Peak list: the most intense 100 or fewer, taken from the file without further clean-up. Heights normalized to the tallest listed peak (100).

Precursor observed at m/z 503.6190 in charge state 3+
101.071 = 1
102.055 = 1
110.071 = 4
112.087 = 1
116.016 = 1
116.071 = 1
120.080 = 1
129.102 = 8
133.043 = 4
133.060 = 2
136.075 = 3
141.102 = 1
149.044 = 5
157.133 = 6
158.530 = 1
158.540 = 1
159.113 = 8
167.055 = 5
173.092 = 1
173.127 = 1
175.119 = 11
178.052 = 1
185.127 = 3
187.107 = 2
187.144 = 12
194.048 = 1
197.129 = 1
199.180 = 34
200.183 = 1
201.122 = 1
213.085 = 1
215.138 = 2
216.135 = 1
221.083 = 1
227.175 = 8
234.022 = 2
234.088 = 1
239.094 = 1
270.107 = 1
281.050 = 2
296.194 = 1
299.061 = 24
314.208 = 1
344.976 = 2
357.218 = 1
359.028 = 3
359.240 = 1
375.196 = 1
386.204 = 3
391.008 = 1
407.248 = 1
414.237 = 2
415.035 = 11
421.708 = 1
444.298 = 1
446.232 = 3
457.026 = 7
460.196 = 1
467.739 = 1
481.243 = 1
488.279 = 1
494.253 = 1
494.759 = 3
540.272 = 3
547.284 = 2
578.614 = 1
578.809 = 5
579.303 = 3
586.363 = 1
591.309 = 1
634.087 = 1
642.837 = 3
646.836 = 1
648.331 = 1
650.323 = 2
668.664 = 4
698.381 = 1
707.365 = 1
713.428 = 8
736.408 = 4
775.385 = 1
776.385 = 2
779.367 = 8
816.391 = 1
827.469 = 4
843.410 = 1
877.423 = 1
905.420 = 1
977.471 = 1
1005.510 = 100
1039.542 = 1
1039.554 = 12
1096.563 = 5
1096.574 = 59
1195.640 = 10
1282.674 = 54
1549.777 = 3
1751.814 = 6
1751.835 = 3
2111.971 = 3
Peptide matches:
  LISVGPDNPKEAIR	99%
Mods: none; Precursor mass error: -0.4 ppm; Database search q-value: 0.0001; Protein match: Periplasmic beta-glucosidase (bglX, P33363); Position in protein: 56-69; Order not fixed by the main ion series: P6-D7, P9-K10, A12-I13
Peak annotations: 1096.574 y10, 1282.674 y12, 199.180 a2, 1039.554 y9, 175.119 y1, 1195.640 y11, 227.175 b2, 713.428 y6, 159.113 internal SV-CO, 157.133 internal AI-CO, 827.469 y7, 185.127 internal AI, 540.272 y10-NH3²⁺, 414.237 y7²⁺, 187.107 internal SV, 296.194 b3-H2O, 314.208 b3, 200.183 a2 iso1, 488.279 y4, 102.055 imm. E, 359.240 y3, 213.085 internal PD, 270.107 internal GPD, 201.122 internal IS, 698.381 y13²⁺, 112.087 imm. R-NH3, 173.127 internal IS-CO, 357.218 y6²⁺

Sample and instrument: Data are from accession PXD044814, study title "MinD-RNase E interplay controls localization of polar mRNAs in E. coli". Origin (species): Escherichia coli. Experimental condition: strain: chi1488 (minicell-producing); material: minicells (cell poles); extract: anti-GFP pull-down of MS2-GFP-bound RNA, on-bead tryptic digest. Cleavage enzyme: trypsin. Run on Q Exactive Plus. Fragments with a clear isotope pattern were recalculated as singly charged ions.